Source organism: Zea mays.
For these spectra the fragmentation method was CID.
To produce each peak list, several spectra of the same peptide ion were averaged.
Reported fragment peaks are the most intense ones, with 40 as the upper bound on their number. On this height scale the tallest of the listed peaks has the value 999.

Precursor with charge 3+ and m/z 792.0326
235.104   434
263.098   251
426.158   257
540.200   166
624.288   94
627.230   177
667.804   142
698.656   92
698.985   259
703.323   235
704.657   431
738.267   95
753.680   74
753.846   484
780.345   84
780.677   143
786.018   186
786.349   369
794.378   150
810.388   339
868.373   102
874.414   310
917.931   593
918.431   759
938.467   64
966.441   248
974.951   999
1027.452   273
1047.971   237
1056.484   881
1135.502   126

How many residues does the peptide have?
Peptide length = 21 residues.

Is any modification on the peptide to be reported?
No, there is none to report.

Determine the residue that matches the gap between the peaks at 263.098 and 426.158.
Difference 163.060, in line with tyrosine (Y) (residue mass 163.063).

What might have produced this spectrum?
1. DFYNSQLTASGHDYDDTLLAK	0.99

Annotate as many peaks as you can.
- y(8), 938.467
- y(11)^2, 624.288
- y(12)^2, 667.804
- y(13)^2, 703.323
- y(14)^2, 753.846
- y(15)^2, 810.388
- y(16)^2, 874.414
- y(17)^2, 917.931
- y(18)^2, 974.951
- y(19)^2, 1056.484
- y(19)^3, 704.657
- y(20)^3, 753.680
- b(2), 263.098
- b(3), 426.158
- b(4), 540.200
- b(5), 627.230
- b(7), 868.373
- y(18)-NH3^2, 966.441
- y(19)-NH3^2, 1047.971
- b(6)-NH3, 738.267
- a(2), 235.104
- p-H2O^3, 786.018
- p-NH3^3, 786.349
- y(17)^2 isotope, 918.431